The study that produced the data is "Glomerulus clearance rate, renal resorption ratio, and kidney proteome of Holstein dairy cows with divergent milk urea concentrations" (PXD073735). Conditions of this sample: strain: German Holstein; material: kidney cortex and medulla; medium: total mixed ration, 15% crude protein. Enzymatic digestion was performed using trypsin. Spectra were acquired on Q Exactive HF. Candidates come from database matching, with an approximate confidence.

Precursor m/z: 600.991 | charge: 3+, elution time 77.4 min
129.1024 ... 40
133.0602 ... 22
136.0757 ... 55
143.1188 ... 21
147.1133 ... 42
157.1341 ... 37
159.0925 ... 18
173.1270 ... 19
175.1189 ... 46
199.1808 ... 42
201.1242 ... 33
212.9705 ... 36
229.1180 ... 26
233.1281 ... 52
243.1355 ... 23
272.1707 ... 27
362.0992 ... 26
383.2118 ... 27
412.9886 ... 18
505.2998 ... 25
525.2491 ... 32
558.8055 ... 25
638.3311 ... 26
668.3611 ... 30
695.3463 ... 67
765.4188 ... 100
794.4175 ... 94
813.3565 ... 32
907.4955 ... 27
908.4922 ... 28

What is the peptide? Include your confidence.
#1 (pyro)-QLYHLGVIEPYSGLTK | 99%

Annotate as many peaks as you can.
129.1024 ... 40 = y1-H2O
133.0602 ... 22 = ?
136.0757 ... 55 = imm(Y)
143.1188 ... 21 = ?
147.1133 ... 42 = y1
157.1341 ... 37 = ?
159.0925 ... 18 = ?
173.1270 ... 19 = ?
175.1189 ... 46 = ?
199.1808 ... 42 = ?
201.1242 ... 33 = y4-NH3 2+
212.9705 ... 36 = ?
229.1180 ... 26 = ?
233.1281 ... 52 = ?
243.1355 ... 23 = int IE
272.1707 ... 27 = ?
362.0992 ... 26 = ?
383.2118 ... 27 = y7 2+
412.9886 ... 18 = ?
505.2998 ... 25 = y5
525.2491 ... 32 = b4
558.8055 ... 25 = ?
638.3311 ... 26 = b5
668.3611 ... 30 = y6
695.3463 ... 67 = b6
765.4188 ... 100 = y7
794.4175 ... 94 = b7
813.3565 ... 32 = ?
907.4955 ... 27 = b8
908.4922 ... 28 = b8 isotope

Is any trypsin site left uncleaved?
No.

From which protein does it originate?
ATP-dependent RNA helicase A (DHX9, Q28141), residues 246 to 261.

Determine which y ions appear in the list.
y1, y5, y6 and y7.